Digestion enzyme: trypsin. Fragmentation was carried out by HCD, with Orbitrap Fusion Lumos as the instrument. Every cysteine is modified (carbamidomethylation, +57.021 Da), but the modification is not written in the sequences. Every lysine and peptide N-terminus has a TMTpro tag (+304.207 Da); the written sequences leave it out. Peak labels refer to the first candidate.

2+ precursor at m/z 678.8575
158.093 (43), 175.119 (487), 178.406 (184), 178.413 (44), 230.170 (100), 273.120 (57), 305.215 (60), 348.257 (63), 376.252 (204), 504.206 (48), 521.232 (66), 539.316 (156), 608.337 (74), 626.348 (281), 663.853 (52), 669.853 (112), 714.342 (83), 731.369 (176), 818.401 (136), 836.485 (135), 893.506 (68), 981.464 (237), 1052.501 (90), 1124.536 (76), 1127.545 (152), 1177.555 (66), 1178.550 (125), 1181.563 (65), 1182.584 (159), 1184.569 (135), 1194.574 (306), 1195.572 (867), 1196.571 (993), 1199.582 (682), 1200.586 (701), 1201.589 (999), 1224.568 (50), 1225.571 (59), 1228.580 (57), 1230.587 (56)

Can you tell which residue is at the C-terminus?
R, that is, arginine.

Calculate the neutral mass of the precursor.
From (m/z − 1.00728) × 2 we get 1355.700 Da.

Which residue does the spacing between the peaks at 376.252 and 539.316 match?
The difference is 163.064, which corresponds to tyrosine (Y), residue mass 163.063.

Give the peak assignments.
175.119 (y1 +R) | 521.232 (y5) | 731.369 (y7 +PL) | 818.401 (y8 +S) | 981.464 (y9 +Y) | 376.252 (b1 +A) | 539.316 (b2 +Y) | 626.348 (b3 +S) | 836.485 (b5 +PL) | 893.506 (b6 +G) | 158.093 (y1-NH3) | 273.120 (y2-NH3) | 504.206 (y5-NH3) | 714.342 (y7-NH3) | 608.337 (b3-H2O) | 348.257 (a1) | 669.853 (precursor-H2O++) | 305.215 (whole tag)

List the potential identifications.
#1 AYSPLGSSDR (0.99)

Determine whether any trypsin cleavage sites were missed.
No missed sites.

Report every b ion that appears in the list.
b1, b2, b3, b5 and b6.